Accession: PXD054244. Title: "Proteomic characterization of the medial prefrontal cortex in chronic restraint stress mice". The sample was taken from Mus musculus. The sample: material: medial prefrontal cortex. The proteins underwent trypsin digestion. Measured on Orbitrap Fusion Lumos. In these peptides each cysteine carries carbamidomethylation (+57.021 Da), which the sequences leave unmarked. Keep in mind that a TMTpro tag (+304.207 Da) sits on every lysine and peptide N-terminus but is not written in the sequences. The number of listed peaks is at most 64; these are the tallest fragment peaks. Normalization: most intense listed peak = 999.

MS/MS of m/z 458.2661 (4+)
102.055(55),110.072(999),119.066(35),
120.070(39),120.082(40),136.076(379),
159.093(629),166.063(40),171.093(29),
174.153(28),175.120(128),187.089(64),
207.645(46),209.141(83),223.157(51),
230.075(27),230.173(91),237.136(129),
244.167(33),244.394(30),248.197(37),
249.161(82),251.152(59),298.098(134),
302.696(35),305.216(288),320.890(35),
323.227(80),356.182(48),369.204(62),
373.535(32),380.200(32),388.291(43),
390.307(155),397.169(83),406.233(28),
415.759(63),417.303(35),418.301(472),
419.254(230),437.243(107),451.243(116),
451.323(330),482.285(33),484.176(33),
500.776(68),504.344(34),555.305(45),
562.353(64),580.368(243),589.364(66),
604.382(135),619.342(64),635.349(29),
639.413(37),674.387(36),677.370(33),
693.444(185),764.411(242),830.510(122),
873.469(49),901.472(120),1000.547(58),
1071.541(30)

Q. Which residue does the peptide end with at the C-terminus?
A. K (lysine).

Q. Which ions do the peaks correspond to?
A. [(451.323, "y1 +K"), (580.368, "y2 +E"), (693.444, "y3 +L"), (830.510, "y4 +H"), (415.759, "y4^2"), (418.301, "b1 +L"), (604.382, "b2 +W"), (764.411, "b3 +C"), (901.472, "b4 +H"), (451.243, "b4^2"), (1000.547, "b5 +V"), (500.776, "b5^2"), (562.353, "y2-H2O"), (390.307, "a1"), (209.141, "internal HV-CO"), (223.157, "internal HL-CO"), (237.136, "internal HV"), (251.152, "internal HL"), (298.098, "internal CH"), (397.169, "internal CHV"), (102.055, "imm E"), (110.072, "imm H"), (159.093, "imm W"), (305.216, "tag ion")]

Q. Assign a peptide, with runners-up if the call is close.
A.
1) LWCHVHLEK: 0.99

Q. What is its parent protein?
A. Tyrosine-protein kinase BAZ1B (Baz1b, Q9Z277), residues 336 to 344.

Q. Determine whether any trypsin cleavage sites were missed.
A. None present.

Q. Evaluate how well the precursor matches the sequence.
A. We calculate m/z 458.2640, so the error is +4.7 ppm.

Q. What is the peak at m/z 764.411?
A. m/z 764.411 is b3: the first 3 residues (LWC), charge 1+.